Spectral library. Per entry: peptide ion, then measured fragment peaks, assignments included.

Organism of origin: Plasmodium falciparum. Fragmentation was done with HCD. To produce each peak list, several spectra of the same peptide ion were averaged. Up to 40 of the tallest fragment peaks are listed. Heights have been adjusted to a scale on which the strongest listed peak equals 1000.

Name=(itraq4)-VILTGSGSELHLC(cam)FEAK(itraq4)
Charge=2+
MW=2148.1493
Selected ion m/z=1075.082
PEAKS
110.072 ... 399 <Imm-H>; 136.076 ... 222; 145.108 ... 395 <tag ion>; 173.514 ... 146; 173.524 ... 122; 175.108 ... 173
175.119 ... 181; 215.139 ... 144; 244.178 ... 298 <b(1)>; 274.153 ... 121; 291.215 ... 1000 <y(1)>; 344.109 ... 250
357.263 ... 423 <b(2)>; 362.103 ... 125; 362.252 ... 246 <y(2)>; 384.214 ... 215; 403.196 ... 132; 404.299 ... 479
457.194 ... 199; 470.346 ... 321 <b(3)>; 503.368 ... 331; 516.282 ... 174; 539.228 ... 193; 553.386 ... 124 <b(4)-H2O>
572.220 ... 197; 618.393 ... 150; 645.322 ... 245; 668.272 ... 239; 702.344 ... 395; 798.393 ... 243 <y(5)>
800.394 ... 121; 815.430 ... 369; 871.430 ... 159; 911.475 ... 214 <y(6)>; 914.511 ... 151; 928.516 ... 143
1048.542 ... 138 <y(7)>; 1057.580 ... 209; 1066.074 ... 152 <precursor-H2O(2+)>; 1388.687 ... 513
$$$$
Confidence in the match: near certain